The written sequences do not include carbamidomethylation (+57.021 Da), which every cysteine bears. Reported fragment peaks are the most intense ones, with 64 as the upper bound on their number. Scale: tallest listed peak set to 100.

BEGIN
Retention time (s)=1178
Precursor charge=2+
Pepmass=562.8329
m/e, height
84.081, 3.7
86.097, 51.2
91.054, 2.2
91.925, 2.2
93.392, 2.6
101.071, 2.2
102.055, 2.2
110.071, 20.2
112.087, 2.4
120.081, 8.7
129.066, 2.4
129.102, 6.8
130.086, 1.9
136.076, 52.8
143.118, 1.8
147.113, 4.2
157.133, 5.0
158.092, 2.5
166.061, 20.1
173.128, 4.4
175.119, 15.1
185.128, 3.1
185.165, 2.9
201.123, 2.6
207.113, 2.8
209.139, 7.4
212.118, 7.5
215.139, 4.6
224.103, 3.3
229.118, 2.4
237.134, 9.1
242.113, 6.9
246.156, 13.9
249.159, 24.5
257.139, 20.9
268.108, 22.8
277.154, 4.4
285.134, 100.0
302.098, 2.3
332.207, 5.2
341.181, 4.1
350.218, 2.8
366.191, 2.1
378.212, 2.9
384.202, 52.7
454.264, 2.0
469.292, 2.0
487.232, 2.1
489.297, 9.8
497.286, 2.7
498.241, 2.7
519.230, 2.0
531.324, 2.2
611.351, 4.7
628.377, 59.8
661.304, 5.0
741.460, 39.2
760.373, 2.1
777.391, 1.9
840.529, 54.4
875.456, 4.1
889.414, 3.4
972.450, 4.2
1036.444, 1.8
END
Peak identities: 86.097: imm. L/I | 110.071: imm. H | 112.087: imm. R-NH3 | 120.081: imm. F | 158.092: y1-NH3 | 175.119: y1 | 209.139: internal-HV-CO | 224.103: internal-PSG-H2O | 237.134: internal-HV | 242.113: internal-PSG | 257.139: a2 | 285.134: b2 | 341.181: internal-PSGV | 350.218: internal-HVI | 366.191: b3-H2O | 384.202: b3 | 454.264: internal-PSGVL | 469.292: a4 | 489.297: y9++ | 497.286: b4 | 531.324: y5 | 611.351: y6-NH3 | 628.377: y6 | 741.460: y7 | 840.529: y8
Candidates:
- FHVIPSGVLR - 99%
Modifications: none | Chemical formula: C53H85N15O12 | Calculated mass: 1123.6502 Da | Matched intensity: 66% | Precursor neutral mass: 1123.651 Da
Another precursor seems to contribute: YIATSIM[Oxidation]EVYHDAR, charge 3, m/z 562.27; its peaks: 246.156: y2 | 277.154: b2 | 498.241: y4 | 661.304: y5 | 760.373: y6 | 889.414: y7 | 1036.444: y8

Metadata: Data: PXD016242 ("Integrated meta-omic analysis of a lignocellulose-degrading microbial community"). A cellulose-degrading, methane-producing microbial consortium (SEM1b) enriched from a biogas reactor was grown on spruce cellulose and sampled over its life cycle at eight time points in triplicate flasks. Metaproteomics, with metatranscriptomics and metabolomics, was used to estimate absolute protein and RNA levels and protein-to-RNA ratios per population over time. Enzyme: trypsin. The fragmentation method was HCD, and the measurements were made on Q Exactive.